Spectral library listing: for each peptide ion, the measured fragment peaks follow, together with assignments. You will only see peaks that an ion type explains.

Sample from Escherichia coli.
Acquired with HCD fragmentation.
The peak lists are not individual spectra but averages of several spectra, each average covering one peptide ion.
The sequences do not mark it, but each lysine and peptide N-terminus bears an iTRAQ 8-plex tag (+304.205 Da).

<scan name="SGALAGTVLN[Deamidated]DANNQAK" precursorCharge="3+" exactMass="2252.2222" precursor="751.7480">
<mz_array>101.072 141.068 159.078 231.063 302.099 305.210 317.199 344.148 392.246 449.268 451.319 492.309 520.305 521.301 522.358 605.393 633.391 650.422 704.429 761.450 764.461 844.488 862.499 878.510 943.558 949.539 961.568 1074.659 1162.571 1179.598 1292.686</mz_array>
<intensity_array>10 10 8 15 10 26 17 12 14 14 79 9 70 13 74 8 100 12 43 33 18 73 46 10 20 11 23 14 9 24 9</intensity_array>
<ion>"immonium Q" "int(GT-H2O)" "int(GT)" "int(N[Deamidated]D)" "int(N[Deamidated]DA)" "intact tag" "y3-NH3++" "int(LN[Deamidated]D)" "b1" "b2" "y1" "a3" "b3" "b3 M+1" "y2" "a4" "b4" "y3" "b5" "b6" "y4" "b7-H2O" "b7" "y5" "b8-H2O" "y6" "b8" "b9" "y8-NH3" "y8" "y9"</ion>
</scan>
Confidence in the match: strong

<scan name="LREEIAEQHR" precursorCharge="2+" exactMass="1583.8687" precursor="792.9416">
<mz_array>110.072 157.110 158.094 175.120 295.153 305.211 312.180 418.296 440.239 573.330 637.360 705.885 753.406 783.943 784.435 815.459 832.484 1117.657 1145.650 1273.716 1382.767 1410.762</mz_array>
<intensity_array>61 6 12 100 12 13 9 15 22 4 8 8 7 10 70 7 7 7 21 15 10 17</intensity_array>
<ion>"immonium H" "y1-H2O" "y1-NH3" "y1" "y2-NH3" "intact tag" "y2" "b1" "y3" "b7++" "b8++" "b9++" "y6" "parent-H2O++" "parent-NH3++" "b4-NH3" "b4" "a7" "b7" "b8" "a9" "b9"</ion>
</scan>
Confidence in the match: very strong

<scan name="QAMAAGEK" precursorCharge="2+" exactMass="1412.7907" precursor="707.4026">
<mz_array>104.054 305.211 405.276 433.271 451.319 476.314 504.309 580.363 607.357 635.350 777.425 779.457 834.448 910.500 963.493 981.533</mz_array>
<intensity_array>8 34 14 100 40 12 59 7 11 42 21 18 9 14 15 24</intensity_array>
<ion>"immonium M" "intact tag" "a1" "b1" "y1" "a2" "b2" "y2" "a3" "b3" "b5" "y5" "b6" "y6" "b7" "y7"</ion>
</scan>
Confidence in the match: very strong

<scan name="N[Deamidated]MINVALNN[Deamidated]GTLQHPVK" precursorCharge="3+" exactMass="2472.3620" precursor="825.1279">
<mz_array>101.072 110.072 169.134 186.125 197.130 214.119 228.135 235.120 285.157 305.210 359.174 392.753 420.238 451.318 550.387 551.279 592.359 647.440 664.363 766.487 778.407 784.499 877.477 895.532 948.513 1061.593 1175.636 1290.665 1298.735 1412.776</mz_array>
<intensity_array>12 83 11 5 6 5 11 6 5 19 6 12 67 52 15 23 7 100 19 7 33 15 25 5 26 13 7 6 5 5</intensity_array>
<ion>"immonium Q" "immonium H" "int(PV-CO)" "int(NV-CO)" "int(PV)" "int(NV)" "int(IN)" "int(HP)" "int(NVA)" "intact tag" "int(MIN)" "y4++" "b1" "y1" "y2" "b2" "y8++" "y3" "b3" "y4-H2O" "b4" "y4" "b5" "y5-NH3" "b6" "b7" "b8" "b9" "y9" "y10"</ion>
</scan>
Confidence in the match: very strong